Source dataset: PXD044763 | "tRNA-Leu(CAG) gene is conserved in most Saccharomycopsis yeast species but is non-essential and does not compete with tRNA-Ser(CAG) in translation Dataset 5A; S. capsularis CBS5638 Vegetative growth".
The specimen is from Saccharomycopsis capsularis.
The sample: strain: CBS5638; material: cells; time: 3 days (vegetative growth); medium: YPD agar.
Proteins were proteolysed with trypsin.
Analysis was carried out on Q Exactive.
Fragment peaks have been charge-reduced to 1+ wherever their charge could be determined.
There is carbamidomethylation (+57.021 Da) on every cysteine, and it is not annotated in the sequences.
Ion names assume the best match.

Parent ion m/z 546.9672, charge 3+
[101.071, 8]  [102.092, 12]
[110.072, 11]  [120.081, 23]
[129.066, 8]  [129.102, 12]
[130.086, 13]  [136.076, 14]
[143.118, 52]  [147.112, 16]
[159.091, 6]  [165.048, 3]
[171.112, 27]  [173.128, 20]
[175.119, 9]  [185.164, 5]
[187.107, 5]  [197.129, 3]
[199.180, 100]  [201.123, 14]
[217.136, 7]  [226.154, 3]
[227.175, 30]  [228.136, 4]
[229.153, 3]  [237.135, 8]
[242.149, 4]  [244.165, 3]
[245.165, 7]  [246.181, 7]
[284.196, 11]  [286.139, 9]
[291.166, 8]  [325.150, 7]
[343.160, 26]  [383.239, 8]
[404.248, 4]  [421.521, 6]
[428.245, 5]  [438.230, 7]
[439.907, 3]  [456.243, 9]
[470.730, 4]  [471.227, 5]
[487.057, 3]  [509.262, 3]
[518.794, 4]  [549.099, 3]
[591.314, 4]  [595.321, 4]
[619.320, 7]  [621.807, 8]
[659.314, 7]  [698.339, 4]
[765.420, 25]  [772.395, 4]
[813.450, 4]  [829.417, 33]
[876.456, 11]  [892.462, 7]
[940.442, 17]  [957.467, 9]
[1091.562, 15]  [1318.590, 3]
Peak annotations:
mz,ion
147.112,y1
246.181,y2
383.239,y3
659.314,y5
772.395,y6
829.417,y7
957.467,y8
621.807,y11++
227.175,b2
284.196,b3
129.102,y1-H2O
130.086,y1-NH3
229.153,y2-NH3
595.321,y5-CH4SO
765.420,y7-CH4SO
940.442,y8-NH3
470.730,y8-NH3++
698.339,y13-NH3++
199.180,a2
286.139,internal-IGD
343.160,internal-GIGD
101.071,imm. Q
110.072,imm. H
Suggested sequence: LLGIGDIQGLM[Oxidation]EHVK (prob. 99%)
Mods: oxidation on M11; Theoretical neutral mass: 1637.8811 Da; Mass error: -0.8 ppm; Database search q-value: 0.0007; Source protein: Signal recognition particle 54 kDa protein (DASC09_024530, A0AAV5QLT4); Residues: 294-308; Precursor neutral mass: 1637.880 Da